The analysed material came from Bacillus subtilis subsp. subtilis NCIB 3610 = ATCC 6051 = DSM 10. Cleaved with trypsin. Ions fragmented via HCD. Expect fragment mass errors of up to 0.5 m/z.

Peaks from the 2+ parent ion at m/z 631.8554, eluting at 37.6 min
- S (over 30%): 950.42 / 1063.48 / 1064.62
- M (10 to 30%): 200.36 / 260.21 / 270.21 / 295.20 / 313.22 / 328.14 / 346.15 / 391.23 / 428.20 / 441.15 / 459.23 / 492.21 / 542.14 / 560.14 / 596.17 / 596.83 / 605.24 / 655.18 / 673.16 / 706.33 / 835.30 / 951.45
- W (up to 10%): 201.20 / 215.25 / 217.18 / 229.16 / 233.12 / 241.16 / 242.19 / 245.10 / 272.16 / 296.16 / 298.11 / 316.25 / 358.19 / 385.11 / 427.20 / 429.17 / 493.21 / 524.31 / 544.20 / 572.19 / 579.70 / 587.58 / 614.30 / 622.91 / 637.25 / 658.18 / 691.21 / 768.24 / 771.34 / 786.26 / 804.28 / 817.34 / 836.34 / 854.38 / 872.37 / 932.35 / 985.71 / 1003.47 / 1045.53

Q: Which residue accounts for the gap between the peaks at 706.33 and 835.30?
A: Observed 128.97, residue mass 129.04, matched to glutamate (E).

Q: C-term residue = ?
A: K (lysine).

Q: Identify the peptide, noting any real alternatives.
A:
* AKLDETLTMLK | high, 99%

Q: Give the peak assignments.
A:
m/z 260.21: y2
m/z 391.23: y3
m/z 492.21: y4
m/z 605.24: y5
m/z 706.33: y6
m/z 835.30: y7
m/z 950.42: y8
m/z 1063.48: y9
m/z 596.83: y10^2+
m/z 313.22: b3
m/z 428.20: b4
m/z 658.18: b6
m/z 771.34: b7
m/z 872.37: b8
m/z 1003.47: b9
m/z 242.19: y2-18
m/z 817.34: y7-18
m/z 932.35: y8-18
m/z 1045.53: y9-18
m/z 295.20: b3-18
m/z 854.38: b8-18
m/z 622.91: precursor-18^2+
m/z 493.21: y4 13C
m/z 836.34: y7 13C
m/z 951.45: y8 13C
m/z 1064.62: y9 13C